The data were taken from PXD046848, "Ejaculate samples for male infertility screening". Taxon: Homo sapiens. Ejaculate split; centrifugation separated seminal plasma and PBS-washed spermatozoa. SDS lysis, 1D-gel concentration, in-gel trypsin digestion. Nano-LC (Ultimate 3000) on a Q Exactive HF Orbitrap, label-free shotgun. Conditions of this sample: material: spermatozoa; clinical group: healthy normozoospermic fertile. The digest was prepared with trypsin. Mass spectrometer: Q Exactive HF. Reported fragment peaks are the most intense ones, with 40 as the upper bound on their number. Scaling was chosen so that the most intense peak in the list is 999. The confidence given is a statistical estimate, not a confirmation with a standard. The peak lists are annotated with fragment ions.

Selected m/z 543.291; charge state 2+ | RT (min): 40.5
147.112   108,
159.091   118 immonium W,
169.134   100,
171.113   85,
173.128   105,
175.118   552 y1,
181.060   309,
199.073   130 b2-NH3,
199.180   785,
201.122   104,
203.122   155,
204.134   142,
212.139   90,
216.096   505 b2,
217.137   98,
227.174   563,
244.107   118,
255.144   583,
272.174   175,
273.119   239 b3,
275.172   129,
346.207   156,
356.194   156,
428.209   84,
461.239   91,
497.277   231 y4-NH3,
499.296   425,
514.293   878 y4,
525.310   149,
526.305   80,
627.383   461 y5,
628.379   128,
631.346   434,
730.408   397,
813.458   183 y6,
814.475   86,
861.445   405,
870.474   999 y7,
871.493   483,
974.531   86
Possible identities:
1. SQGWLPLER 0.99
Modified residues: none
Chemical formula: C49H76N14O14
Theoretical neutral mass: 1084.5665 Da
Matched intensity: 39%
Bonds covered: 5 of 8
From protein: Protein SPATA31F1 (SPATA31F1, Q6ZU69)
Location: 84-92